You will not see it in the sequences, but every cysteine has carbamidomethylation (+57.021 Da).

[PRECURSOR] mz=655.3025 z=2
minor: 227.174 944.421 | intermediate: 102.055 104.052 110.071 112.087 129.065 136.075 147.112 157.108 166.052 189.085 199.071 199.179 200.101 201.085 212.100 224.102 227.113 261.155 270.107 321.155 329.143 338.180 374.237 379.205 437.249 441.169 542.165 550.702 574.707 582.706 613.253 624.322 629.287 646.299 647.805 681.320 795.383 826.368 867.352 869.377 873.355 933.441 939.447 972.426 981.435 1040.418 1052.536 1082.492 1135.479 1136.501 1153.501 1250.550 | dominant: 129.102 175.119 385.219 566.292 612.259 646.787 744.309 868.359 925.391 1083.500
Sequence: RLDEDDEVYR (0.50); RIDEDDEVYR (0.50)
Mass alone cannot separate the I and L versions.
Precursor neutral mass: 1308.590 Da
Identified fragments for the leading candidate: 646.79 is p-NH3(2+); 175.12 is y1; 744.31 is b6; 566.29 is y4; 385.22 is b3; 925.39 is y7; 612.26 is b5-NH3; 629.29 is b5; 972.43 is b8; 681.32 is y5; 873.36 is b7; 321.16 is y2-NH3; 102.06 is imm(E); 136.08 is imm(Y); 1135.48 is b9; 437.25 is y3; 1153.50 is y9; 338.18 is y2; 112.09 is imm(R-NH3); 1040.42 is y8; 157.11 is y1-H2O; 646.30 is p-H2O(2+)

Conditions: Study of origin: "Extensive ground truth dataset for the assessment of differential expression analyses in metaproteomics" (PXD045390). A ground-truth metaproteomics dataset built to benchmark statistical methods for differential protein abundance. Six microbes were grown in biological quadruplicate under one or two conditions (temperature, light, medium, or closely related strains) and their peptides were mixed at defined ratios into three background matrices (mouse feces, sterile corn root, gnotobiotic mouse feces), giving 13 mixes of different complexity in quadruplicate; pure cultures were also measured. The protein sample was treated with trypsin for digestion. The spectra come from Orbitrap Exploris 480, and fragmentation was by HCD.